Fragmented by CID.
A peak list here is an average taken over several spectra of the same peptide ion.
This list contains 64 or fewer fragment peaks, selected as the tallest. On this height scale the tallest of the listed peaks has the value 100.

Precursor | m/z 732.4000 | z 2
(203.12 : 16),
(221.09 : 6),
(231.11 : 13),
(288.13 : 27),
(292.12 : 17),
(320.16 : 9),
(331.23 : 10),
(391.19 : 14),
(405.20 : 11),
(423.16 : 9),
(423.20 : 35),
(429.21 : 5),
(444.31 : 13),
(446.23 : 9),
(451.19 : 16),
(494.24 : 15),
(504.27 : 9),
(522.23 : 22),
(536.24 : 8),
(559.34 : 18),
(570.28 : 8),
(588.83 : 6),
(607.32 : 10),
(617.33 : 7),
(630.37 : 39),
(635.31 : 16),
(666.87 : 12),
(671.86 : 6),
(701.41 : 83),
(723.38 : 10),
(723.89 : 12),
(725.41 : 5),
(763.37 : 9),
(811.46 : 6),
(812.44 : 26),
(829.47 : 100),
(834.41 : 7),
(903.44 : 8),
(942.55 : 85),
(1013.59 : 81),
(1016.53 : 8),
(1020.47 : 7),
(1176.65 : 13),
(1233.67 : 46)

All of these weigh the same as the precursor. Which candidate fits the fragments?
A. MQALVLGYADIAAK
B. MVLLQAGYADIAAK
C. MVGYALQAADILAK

Answer: C (MVGYALQAADILAK). b and y ions matched: 1 for A, 5 for B and 21 for C.

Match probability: 99%
Peak annotations:
ion	m/z
a2	203.12
GY internal	221.09
b2	231.11
b3	288.13
GYA internal	292.12
VGY internal	320.16
y3	331.23
VGYA internal	391.19
GYAL internal	405.20
a4	423.20
y4	444.31
b4	451.19
a5	494.24
b5	522.23
y5	559.34
y11^2	588.83
a6	607.32
y12^2	617.33
y6	630.37
b6	635.31
y13^2	666.87
y7	701.41
precursor-H2O^2	723.38
precursor-NH3^2	723.89
b7	763.37
y8-H2O	811.46
y8-NH3	812.44
y8	829.47
b8	834.41
y9	942.55
y10	1013.59
b10	1020.47
y11	1176.65
y12	1233.67